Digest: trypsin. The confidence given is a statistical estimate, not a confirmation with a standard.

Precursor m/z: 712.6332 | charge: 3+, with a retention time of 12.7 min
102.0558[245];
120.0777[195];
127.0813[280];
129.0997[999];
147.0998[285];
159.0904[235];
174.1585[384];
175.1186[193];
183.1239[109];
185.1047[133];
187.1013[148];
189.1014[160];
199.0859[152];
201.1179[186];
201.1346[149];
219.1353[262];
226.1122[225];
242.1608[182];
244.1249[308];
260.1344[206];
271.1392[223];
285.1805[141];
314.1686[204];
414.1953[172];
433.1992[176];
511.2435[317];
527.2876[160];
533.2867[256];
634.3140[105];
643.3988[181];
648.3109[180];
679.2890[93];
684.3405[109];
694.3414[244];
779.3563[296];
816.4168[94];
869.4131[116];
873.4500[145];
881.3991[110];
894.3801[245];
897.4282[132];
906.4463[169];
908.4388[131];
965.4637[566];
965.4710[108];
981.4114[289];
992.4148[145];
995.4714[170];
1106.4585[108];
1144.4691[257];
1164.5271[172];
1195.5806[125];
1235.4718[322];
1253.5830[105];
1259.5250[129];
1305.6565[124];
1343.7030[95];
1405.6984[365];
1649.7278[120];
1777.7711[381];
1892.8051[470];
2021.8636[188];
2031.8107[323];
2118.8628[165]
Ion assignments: 175.12 = y1; 533.29 = y4; 648.31 = y5; 779.36 = y6; 894.38 = y7; 981.41 = y8; 1144.47 = y9; 1649.73 = y13; 1777.77 = y14; 1892.81 = y15; 2021.86 = y16; 992.41 = b8; 102.06 = imm. E
Call: NEDQRPHDYSDMDNFPR (99%)
Modifications: none; Chemical formula: C88H126N28O33S; Bonds covered: 11 of 16; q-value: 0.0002; Residues whose order the peaks leave open: R5-D8, N14-P16